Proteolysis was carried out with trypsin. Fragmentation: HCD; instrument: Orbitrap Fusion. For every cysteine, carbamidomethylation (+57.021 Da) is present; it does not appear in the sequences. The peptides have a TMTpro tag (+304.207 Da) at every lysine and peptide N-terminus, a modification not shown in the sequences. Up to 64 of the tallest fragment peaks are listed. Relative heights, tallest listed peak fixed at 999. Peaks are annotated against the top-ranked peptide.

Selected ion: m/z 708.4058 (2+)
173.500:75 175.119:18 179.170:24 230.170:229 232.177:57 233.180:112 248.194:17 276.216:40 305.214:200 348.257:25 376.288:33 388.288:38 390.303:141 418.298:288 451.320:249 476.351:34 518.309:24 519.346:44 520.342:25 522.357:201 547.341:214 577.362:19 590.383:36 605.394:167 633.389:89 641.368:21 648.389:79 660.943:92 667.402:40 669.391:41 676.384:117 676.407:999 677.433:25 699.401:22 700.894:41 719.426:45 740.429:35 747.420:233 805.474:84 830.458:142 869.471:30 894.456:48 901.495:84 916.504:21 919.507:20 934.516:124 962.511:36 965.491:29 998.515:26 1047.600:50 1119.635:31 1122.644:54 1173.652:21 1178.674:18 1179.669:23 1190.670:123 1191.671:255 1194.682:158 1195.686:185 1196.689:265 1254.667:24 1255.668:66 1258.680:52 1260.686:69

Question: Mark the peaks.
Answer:
- y1 +K, 451.320
- y2 +A, 522.357
- y3 +M(ox), 669.391
- y4 +A, 740.429
- y5 +E, 869.471
- y6 +E, 998.515
- b1 +L, 418.298
- b2 +E, 547.341
- b3 +E, 676.384
- b4 +A, 747.420
- b5 +M(ox), 894.456
- b6 +A, 965.491
- y3-CH4SO, 605.394
- y5-CH4SO, 805.474
- y6-CH4SO, 934.516
- b5-CH4SO, 830.458
- b6-CH4SO, 901.495
- a1, 390.303
- a2, 519.346
- a3, 648.389
- a4, 719.426
- precursor-CH4SO++, 676.407
- precursor-H2O++, 699.401
- tag ion, 305.214

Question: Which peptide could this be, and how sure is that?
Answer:
#1 LEEAM(ox)AK [almost certain, 99%]

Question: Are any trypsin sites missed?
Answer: Missed sites: 0.